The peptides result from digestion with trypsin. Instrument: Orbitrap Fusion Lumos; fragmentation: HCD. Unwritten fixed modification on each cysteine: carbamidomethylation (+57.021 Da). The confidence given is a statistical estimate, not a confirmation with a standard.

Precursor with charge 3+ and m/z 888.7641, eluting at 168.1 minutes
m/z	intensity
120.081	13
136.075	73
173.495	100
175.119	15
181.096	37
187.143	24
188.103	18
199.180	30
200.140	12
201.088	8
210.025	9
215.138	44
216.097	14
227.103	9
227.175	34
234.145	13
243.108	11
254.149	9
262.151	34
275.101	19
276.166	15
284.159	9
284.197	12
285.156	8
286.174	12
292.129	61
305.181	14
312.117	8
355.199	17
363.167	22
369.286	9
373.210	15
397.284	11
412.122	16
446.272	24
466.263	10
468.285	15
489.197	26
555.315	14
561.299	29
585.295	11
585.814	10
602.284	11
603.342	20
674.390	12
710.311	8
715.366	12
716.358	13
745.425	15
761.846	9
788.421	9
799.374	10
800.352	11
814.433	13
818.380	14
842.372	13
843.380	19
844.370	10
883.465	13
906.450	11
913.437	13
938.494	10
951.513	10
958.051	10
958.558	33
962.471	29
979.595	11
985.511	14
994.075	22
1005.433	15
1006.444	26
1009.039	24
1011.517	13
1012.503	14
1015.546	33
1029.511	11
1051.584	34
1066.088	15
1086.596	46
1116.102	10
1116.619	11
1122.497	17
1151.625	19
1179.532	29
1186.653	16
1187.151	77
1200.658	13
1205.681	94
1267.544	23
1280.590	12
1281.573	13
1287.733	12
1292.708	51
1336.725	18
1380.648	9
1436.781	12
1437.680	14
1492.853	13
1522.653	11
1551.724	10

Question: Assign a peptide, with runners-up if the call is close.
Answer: NTPEFDILVIGGGATGCGCALDAVTR, firm

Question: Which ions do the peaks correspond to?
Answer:
120.081  immonium F
175.119  y1+
188.103  a2+
216.097  b2+
276.166  y2+
285.156  a3+
373.210  y7++
446.272  y4+
561.299  y5+
674.390  y6+
745.425  y7+
761.846  y16++
799.374  b7-H2O+
800.352  b7-NH3+
818.380  y17++
913.437  b8-NH3+
962.471  y9+
1011.517  b9-H2O+
1012.503  b9-NH3+
1029.511  b9+
1122.497  y10+
1179.532  y11+
1280.590  y12+
1522.653  y16+
Probably co-isolated: YQAEADAPVALVVHIAPESVLIDSR (3+, m/z 888.47): y2+ 262.151, b2+ 292.129, b3+ 363.167, y5+ 603.342, y9+ 1015.546, y12+ 1336.725